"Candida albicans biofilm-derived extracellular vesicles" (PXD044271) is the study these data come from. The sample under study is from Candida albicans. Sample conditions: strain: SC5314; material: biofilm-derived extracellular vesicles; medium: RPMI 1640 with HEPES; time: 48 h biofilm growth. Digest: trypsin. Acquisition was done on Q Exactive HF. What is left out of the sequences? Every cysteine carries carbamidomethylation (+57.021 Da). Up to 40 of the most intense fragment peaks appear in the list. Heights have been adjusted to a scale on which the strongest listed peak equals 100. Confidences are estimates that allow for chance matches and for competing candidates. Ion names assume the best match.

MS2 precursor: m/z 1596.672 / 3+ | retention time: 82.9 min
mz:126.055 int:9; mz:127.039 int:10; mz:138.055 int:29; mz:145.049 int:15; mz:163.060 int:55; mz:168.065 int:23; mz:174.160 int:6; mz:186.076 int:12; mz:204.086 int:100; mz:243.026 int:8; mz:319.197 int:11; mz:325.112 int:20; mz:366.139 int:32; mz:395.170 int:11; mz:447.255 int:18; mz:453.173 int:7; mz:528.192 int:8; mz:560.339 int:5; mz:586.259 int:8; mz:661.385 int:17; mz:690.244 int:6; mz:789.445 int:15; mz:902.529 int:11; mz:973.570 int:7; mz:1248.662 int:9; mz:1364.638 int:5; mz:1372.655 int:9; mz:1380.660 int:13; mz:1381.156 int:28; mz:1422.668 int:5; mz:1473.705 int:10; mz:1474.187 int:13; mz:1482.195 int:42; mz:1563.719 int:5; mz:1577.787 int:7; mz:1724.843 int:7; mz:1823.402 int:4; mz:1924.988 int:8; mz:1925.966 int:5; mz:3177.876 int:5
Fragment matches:
* 319.197 = y3+
* 447.255 = y4+
* 560.339 = y5+
* 661.385 = y6+
* 789.445 = y7+
* 902.529 = y8+
* 973.570 = y9+
* 1248.662 = y11+
* 1577.787 = y14+
* 1724.843 = y15+
* 1924.988 = y17+
* 586.259 = b6+
* 138.055 = HexNAc fragment
* 168.065 = HexNAc-2H2O
* 186.076 = HexNAc-H2O
* 204.086 = HexNAc
* 366.139 = HexHexNAc
* 528.192 = Hex2HexNAc
* 1380.660 = Y0++
* 1482.195 = Y1++
* 1381.156 = Y0++ isotope
Top hit: NSQAN(+2026.69)ASYSLFDDVM(+15.99)QALQTLQTAK isolated at M+1 0.90
Calculated monoisotopic mass: 4785.9942 Da
Protein: Glucan 1,3-beta-glucosidase BGL2 (BGL2, Q5AMT2)
Protein's organism: Candida albicans